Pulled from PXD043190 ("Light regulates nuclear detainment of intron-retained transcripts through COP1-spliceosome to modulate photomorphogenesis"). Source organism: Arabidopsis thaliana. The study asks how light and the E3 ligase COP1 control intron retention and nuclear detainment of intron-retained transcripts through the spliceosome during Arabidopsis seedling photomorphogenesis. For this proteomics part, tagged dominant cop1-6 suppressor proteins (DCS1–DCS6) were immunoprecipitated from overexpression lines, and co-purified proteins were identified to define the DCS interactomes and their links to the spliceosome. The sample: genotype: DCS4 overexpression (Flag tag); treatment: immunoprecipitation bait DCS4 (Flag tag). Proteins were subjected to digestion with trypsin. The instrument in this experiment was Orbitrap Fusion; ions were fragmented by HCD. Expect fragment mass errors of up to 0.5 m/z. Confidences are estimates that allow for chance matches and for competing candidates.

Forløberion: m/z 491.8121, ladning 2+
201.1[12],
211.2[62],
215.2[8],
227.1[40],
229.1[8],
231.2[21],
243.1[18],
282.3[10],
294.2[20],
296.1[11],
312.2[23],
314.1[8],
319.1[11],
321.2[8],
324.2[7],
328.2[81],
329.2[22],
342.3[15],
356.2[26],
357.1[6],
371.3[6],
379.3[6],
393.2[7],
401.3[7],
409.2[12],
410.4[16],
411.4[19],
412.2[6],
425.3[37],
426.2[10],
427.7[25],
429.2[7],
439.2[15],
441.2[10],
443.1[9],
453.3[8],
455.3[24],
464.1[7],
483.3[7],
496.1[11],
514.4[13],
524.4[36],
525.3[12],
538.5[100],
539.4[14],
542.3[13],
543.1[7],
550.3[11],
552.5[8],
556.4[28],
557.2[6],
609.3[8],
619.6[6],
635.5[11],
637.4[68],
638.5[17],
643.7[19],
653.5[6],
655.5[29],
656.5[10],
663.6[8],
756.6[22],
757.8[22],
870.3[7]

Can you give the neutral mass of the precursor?
Mass (neutral) 981.610 Da, computed as (m/z − 1.00728) × 2.

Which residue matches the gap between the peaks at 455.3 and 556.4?
A residue mass of 101.0, that of threonine (T), matches the observed gap of 101.1.

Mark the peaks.
ion	m/z
y2	231.2
y7	756.6
b2	227.1
b3	356.2
b4	455.3
b5	556.4
b6	655.5
b6-18	637.4
y3 or a3	328.2
b3 iso1	357.1
b5 iso1	557.2
b6-18 iso1	638.5
b6 iso1	656.5

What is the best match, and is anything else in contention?
ILEVTVPLV (confidence 0.99)

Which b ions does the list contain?
b2, b3, b4, b5 and b6.

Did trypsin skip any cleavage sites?
Missed sites: 0.